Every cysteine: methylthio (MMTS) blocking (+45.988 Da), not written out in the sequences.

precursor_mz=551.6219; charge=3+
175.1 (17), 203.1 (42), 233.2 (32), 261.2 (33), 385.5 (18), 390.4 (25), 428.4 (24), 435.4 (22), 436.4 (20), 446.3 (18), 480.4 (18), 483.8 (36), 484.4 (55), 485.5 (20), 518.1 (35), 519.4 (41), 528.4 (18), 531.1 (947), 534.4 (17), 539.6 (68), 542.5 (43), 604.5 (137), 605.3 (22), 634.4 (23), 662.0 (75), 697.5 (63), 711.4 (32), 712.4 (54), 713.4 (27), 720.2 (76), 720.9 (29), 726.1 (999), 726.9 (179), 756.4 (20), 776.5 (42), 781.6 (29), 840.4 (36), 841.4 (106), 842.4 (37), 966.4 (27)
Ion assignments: 756.4: y6, 435.4: y7(2+) +L, 966.4: y8 +P, 483.8: y8(2+), 604.5: y10(2+) +LK, 662.0: y11(2+) +D, 697.5: y12(2+) +A, 726.1: y13(2+) +G, 776.5: y14(2+) +T, 203.1: b2 +TT, 446.3: b5 +GAD, 531.1: a6
Assignment: TTGADLKPLFEEFGK, 0.99
PTMs: none | Explained intensity: 68% | Backbone bonds with an ion: 8 of 14 | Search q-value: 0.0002 | Observed mass: 1651.844 Da | Stretches of unproven order: L6-K7, F10-K15

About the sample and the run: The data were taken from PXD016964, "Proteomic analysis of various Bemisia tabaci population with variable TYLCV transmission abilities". The sample originates from Bemisia tabaci. Conditions of this sample: material: whole adult insects; medium: cotton seedlings. Cleavage enzyme: trypsin. The mass spectrometer was LTQ Orbitrap Velos. Expect fragment mass errors of up to 0.5 m/z.